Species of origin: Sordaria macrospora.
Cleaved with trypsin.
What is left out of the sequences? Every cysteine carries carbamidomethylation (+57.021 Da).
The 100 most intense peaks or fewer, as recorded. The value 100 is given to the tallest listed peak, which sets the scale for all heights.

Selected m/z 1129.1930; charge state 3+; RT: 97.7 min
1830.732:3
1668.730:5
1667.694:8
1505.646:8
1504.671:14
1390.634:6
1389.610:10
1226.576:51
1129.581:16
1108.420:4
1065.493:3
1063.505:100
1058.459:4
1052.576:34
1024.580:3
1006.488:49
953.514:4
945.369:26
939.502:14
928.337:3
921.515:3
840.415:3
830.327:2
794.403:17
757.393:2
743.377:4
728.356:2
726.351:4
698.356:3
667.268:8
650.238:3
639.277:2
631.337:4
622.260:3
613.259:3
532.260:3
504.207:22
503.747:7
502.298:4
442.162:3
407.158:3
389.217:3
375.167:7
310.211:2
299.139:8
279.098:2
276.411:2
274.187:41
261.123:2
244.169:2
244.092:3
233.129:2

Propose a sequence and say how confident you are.
LVGVEMNPVLPYNEYYDYYGPDYELDVR, very strong, 99%

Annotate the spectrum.
y2 at 274.19, y3 at 389.22, y4 at 502.30, y5 at 631.34, y6 at 794.40, y8 at 1006.49, y8++ at 503.75, y9 at 1063.51, y9++ at 532.26, y10 at 1226.58, y11 at 1389.61, y12 at 1504.67, y13 at 1667.69, b7 at 743.38, b8 at 840.42, b9 at 939.50, b10 at 1052.58, b7-NH3 at 726.35, a10 at 1024.58, int. PY-CO at 233.13, int. NE at 244.09, int. PY at 261.12, int. YD at 279.10, int. PVL at 310.21, int. PYN at 375.17, int. YNE at 407.16, int. YYD at 442.16, int. PYNE at 504.21, int. PYNEY at 667.27

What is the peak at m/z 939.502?
You are looking at b9 at m/z 939.502, which corresponds to the first 9 residues (LVGVEMNPV), charge 1+.

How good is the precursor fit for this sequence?
Calculated m/z: 1129.1918; error: +1.0 ppm.

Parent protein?
histone deacetylase (SMACR_01503, A0A8S8ZF22), residues 336 to 363.